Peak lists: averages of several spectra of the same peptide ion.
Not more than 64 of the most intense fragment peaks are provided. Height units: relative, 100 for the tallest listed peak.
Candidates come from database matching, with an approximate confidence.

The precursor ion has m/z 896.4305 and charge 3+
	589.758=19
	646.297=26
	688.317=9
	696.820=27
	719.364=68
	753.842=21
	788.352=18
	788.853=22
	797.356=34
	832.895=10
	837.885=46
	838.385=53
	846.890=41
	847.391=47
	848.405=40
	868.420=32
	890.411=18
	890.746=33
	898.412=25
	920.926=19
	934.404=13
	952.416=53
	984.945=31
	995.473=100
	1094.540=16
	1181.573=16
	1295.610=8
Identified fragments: y7 = 719.364 | y8 +E = 848.405 | y9 +F = 995.473 | y10 +V = 1094.540 | y11 +S = 1181.573 | y12 +N = 1295.610 | y16 2+ = 868.420 | b8 = 952.416 | b10 2+ +PE = 589.758 | b11 2+ +I = 646.297 | b12 2+ +T = 696.820 | b13 2+ +N = 753.842 | b14 2+ +S = 797.356 | b15 2+ +V = 846.890 | b17 2+ +FE = 984.945 | b8-H2O = 934.404 | b14-H2O 2+ = 788.352 | b15-H2O 2+ = 837.885 | b15-NH3 2+ = 838.385 | precursor-H2O 3+ = 890.411 | precursor-NH3 3+ = 890.746 | b14-H2O 2+ isotope = 788.853 | b15 2+ isotope = 847.391
Proposed sequence: AYHEQHSVPEITNSVFEPSSVMAK - good, 90%
Monoisotopic mass: 2686.2697 Da
Backbone bonds with an ion: 9 of 23
Stretches of unproven order: A1-V8, P9-E10, P18-K24

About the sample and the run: The biological material was derived from Zea mays. Fragmentation mode: CID.